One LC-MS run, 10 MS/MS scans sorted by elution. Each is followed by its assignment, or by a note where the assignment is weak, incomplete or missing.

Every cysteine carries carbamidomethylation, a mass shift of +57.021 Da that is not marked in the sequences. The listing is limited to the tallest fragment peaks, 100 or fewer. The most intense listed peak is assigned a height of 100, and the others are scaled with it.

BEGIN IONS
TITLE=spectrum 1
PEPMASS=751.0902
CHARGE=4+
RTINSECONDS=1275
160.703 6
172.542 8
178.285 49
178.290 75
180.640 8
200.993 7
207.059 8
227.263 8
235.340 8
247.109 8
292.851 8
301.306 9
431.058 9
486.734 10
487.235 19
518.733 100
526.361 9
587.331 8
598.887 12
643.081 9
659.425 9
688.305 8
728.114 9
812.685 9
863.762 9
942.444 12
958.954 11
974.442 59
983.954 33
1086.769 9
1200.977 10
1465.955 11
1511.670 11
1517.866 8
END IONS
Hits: none found

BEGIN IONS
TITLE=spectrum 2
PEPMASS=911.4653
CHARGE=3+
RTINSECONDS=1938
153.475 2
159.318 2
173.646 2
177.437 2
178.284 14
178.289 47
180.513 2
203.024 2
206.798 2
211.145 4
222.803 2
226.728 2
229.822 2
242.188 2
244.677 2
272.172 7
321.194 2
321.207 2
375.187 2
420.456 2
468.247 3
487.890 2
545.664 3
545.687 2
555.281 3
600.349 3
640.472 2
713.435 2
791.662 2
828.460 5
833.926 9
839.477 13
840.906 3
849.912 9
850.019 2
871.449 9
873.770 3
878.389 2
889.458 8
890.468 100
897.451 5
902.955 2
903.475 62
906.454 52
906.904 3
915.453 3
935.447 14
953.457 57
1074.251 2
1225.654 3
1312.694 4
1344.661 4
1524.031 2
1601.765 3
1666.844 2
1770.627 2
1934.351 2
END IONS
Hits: unassigned

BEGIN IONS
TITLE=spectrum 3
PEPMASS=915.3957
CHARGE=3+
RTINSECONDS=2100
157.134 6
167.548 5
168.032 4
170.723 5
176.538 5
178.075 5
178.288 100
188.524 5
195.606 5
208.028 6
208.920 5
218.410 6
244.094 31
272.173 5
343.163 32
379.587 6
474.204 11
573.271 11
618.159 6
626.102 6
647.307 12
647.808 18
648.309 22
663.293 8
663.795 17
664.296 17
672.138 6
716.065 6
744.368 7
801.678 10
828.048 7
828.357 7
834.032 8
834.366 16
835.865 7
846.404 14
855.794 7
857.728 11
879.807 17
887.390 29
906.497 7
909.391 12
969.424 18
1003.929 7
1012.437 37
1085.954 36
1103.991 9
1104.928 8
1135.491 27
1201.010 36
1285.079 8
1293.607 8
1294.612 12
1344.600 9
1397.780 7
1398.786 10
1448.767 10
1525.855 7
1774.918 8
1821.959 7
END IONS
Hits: unidentified

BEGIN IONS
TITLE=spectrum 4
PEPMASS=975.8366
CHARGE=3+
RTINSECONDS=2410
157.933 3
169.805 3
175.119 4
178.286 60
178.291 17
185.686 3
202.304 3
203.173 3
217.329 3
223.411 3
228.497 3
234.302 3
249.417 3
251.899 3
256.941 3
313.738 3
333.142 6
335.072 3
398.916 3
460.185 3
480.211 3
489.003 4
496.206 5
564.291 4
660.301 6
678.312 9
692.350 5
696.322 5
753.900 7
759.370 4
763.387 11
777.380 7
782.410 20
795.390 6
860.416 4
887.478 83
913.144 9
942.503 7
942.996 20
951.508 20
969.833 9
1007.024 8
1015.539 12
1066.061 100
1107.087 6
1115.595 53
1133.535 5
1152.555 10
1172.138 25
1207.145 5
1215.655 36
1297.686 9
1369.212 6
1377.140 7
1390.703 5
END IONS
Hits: unassigned

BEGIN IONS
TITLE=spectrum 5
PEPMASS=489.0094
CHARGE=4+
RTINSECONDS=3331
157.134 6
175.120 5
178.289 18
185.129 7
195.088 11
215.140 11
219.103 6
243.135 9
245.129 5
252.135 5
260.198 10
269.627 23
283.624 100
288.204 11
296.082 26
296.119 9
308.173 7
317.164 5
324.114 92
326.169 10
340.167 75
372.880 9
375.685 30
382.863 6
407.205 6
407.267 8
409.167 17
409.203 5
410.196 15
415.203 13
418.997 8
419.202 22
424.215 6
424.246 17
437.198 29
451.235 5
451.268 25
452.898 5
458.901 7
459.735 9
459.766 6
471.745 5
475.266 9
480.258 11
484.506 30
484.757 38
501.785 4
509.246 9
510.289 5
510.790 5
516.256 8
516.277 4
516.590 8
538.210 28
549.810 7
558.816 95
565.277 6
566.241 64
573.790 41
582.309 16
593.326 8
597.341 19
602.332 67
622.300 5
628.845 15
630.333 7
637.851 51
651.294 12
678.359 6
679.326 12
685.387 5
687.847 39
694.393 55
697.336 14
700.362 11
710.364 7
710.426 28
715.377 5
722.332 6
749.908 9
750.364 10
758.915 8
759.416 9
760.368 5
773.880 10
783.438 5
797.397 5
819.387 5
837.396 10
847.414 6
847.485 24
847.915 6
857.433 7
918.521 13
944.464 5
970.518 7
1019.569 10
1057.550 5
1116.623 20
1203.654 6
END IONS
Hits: unknown

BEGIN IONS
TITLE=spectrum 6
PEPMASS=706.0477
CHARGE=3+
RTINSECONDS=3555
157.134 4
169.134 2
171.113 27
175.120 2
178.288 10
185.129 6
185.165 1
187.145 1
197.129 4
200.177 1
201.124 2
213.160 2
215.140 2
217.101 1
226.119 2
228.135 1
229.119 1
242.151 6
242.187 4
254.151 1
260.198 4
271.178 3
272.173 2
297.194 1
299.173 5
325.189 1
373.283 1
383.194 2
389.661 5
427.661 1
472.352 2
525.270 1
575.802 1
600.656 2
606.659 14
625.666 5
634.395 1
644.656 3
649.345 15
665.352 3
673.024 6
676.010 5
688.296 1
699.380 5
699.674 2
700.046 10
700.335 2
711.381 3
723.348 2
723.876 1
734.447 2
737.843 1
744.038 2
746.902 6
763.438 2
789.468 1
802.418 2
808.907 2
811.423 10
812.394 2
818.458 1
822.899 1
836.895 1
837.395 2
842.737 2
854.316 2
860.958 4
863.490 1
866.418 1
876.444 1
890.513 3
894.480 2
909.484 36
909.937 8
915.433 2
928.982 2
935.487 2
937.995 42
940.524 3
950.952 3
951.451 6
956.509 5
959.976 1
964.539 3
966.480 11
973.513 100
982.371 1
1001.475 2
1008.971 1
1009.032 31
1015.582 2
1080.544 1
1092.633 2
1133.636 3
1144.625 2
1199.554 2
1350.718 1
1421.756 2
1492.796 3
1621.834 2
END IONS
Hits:
1. VAAGRNHFAEPAAREPVAPR 50%
Interpreted peaks: 169.134 -> internal PV-CO, 171.113 -> b2, 175.120 -> y1, 197.129 -> internal PV, 242.151 -> b3, 271.178 -> a4, 272.173 -> y2, 299.173 -> b4, 625.666 -> y17³⁺, 649.345 -> y18³⁺, 673.024 -> y19³⁺, 700.046 -> p-H2O³⁺, 909.484 -> y16²⁺, 928.982 -> y17-H2O²⁺, 937.995 -> y17²⁺, 973.513 -> y18²⁺, 1009.032 -> y19²⁺

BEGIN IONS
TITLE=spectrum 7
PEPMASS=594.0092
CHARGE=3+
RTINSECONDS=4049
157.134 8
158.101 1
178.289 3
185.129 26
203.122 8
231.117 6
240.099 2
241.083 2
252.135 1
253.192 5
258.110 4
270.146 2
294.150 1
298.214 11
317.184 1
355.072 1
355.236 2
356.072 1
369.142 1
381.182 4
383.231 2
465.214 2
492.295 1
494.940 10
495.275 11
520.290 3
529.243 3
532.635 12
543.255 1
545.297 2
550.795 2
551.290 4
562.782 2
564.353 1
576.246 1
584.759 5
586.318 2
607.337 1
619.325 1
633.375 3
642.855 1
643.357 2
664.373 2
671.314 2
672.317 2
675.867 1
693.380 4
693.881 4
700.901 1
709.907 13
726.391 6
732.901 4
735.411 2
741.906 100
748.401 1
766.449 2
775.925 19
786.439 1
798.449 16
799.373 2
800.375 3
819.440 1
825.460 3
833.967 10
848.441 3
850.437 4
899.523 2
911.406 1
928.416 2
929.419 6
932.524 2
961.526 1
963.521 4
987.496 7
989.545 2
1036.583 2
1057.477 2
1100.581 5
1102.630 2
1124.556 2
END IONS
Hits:
1. IAIPTTLHVDALGISMK 75%
Interpreted peaks: 157.134 -> a2, 185.129 -> b2, 298.214 -> b3, 355.236 -> internal ALGI, 383.231 -> internal AIPT, 494.940 -> y14³⁺, 495.275 -> y14³⁺ isotope, 532.635 -> y15³⁺, 642.855 -> y12²⁺, 643.357 -> y12²⁺ isotope, 693.380 -> y13²⁺, 693.881 -> y13²⁺ isotope, 732.901 -> y14-H2O²⁺, 741.906 -> y14²⁺, 798.449 -> y15²⁺, 825.460 -> y16-NH3²⁺, 833.967 -> y16²⁺

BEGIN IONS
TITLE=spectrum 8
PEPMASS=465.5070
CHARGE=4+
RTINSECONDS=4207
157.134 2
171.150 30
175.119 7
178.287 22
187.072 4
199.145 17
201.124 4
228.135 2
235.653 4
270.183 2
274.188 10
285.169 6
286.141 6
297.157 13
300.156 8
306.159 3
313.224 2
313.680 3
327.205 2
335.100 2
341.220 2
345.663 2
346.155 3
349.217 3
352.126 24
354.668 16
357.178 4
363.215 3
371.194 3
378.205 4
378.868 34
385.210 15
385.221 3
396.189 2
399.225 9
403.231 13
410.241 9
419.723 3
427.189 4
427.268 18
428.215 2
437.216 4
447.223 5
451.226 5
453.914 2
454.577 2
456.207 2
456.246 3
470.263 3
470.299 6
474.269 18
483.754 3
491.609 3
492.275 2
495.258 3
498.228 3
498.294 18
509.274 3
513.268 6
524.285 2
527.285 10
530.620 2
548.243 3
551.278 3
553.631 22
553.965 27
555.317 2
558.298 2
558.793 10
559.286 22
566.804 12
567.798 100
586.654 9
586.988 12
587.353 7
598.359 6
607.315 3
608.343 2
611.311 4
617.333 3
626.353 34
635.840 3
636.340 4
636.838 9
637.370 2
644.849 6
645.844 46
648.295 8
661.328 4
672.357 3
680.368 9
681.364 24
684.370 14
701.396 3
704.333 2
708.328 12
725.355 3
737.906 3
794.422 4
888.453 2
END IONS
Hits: no confident match

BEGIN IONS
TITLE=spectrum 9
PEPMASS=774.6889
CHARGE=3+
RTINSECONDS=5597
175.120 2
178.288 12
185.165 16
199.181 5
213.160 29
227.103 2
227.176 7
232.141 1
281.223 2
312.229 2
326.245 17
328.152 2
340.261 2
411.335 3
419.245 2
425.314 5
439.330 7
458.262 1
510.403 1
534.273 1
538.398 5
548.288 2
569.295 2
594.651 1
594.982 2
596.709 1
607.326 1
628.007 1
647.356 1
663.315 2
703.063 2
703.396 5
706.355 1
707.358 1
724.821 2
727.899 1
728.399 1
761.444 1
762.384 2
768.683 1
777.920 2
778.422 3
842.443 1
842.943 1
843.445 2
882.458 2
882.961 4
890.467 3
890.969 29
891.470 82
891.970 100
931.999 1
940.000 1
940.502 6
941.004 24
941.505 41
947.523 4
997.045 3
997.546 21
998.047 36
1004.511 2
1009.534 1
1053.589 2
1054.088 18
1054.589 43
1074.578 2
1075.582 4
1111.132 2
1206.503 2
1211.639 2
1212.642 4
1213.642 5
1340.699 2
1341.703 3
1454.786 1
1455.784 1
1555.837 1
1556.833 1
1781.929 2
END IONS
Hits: no peptide assigned
A peptide near this m/z would explain some peaks: VLIIVPETLQHQWLVEMLR/3 at m/z 773.11, with 175.120 -> y1, 213.160 -> b2, 326.245 -> b3, 419.245 -> y3, 439.330 -> b4, 538.398 -> b5, 548.288 -> y4, 647.356 -> y5, 1074.578 -> y8, 1211.639 -> y9

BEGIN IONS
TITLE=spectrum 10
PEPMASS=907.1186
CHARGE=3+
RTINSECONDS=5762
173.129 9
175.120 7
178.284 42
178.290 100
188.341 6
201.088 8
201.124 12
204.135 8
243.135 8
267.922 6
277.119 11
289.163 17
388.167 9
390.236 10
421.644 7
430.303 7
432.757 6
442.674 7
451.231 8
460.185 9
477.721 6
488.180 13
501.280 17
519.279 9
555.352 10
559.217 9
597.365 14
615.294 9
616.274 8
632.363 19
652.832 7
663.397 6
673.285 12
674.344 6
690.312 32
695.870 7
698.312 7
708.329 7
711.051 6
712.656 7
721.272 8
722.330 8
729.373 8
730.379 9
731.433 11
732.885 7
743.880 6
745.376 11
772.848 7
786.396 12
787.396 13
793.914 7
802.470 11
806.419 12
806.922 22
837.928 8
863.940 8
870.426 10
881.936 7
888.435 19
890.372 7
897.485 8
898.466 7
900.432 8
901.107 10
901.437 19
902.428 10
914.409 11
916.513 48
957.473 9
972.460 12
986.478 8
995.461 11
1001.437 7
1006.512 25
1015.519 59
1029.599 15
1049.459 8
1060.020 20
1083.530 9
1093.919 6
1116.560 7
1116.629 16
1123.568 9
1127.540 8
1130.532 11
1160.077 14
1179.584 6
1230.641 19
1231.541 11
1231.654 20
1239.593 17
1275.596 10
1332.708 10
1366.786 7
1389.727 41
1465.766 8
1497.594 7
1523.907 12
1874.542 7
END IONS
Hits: no reliable match

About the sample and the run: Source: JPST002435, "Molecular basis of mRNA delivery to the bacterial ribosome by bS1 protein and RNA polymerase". Taxon: Escherichia coli. Whole-cell cross-linking of E. coli, RpoB pull-down, digestion, peptide size-exclusion chromatography fractionation; LC-MS/MS on Orbitrap Fusion Lumos. Sample details: fraction: peptide SEC fraction 8. The proteins had been digested by trypsin. Acquired on Orbitrap Fusion Lumos with HCD.